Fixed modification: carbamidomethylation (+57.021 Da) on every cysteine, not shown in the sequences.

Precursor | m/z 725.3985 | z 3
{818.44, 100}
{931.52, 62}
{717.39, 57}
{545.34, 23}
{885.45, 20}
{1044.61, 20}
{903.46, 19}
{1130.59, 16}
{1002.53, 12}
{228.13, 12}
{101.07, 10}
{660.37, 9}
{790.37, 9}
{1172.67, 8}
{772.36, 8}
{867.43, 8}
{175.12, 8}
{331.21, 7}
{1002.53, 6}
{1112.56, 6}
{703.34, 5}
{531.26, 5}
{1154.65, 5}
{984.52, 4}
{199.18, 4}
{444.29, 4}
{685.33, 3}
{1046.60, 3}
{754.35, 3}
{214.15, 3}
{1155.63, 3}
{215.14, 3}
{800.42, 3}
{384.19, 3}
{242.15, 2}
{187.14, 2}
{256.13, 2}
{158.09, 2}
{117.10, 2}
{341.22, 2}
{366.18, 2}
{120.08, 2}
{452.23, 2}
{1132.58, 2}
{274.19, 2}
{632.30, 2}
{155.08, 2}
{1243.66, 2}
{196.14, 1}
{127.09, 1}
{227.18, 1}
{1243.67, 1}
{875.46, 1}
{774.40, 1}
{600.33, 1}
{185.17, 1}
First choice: GPTQFTASIVQIITGDTLGVR
Estimated confidence: very high, 99%
Modified residues: none; Calculated monoisotopic mass: 2173.1743 Da; Error: -0.3 ppm; Matched intensity: 93%; Cleavages seen: 19 of 20
Fragment ions: 175.12 y1; 274.19 y2; 331.21 y3; 444.29 y4; 545.34 y5; 660.37 y6; 717.39 y7; 818.44 y8; 931.52 y9; 1044.61 y10; 1172.67 y11; 155.08 b2; 256.13 b3; 384.19 b4; 531.26 b5; 632.30 b6; 703.34 b7; 790.37 b8; 903.46 b9; 1002.53 b10; 1130.59 b11; 1243.67 b12; 158.09 y1-NH3; 800.42 y8-H2O; 1154.65 y11-H2O; 1155.63 y11-NH3; 366.18 b4-H2O; 685.33 b7-H2O; 772.36 b8-H2O; 885.45 b9-H2O; 984.52 b10-H2O; 127.09 a2; 228.13 a3; 875.46 a9; 187.14 internal IT-CO; 199.18 internal II-CO; 214.15 internal QI-CO; 215.14 internal IT; 227.18 internal II; 242.15 internal QI; 341.22 internal IVQ; 101.07 imm(Q); 120.08 imm(F)

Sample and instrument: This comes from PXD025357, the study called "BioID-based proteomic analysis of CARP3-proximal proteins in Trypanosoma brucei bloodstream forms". The sample under study is from Trypanosoma brucei. The sample: material: cells; time: bloodstream form. Proteins were subjected to digestion with trypsin. Source instrument: Q Exactive. Where isotope peaks gave a fragment's charge, it was converted to its singly charged m/z.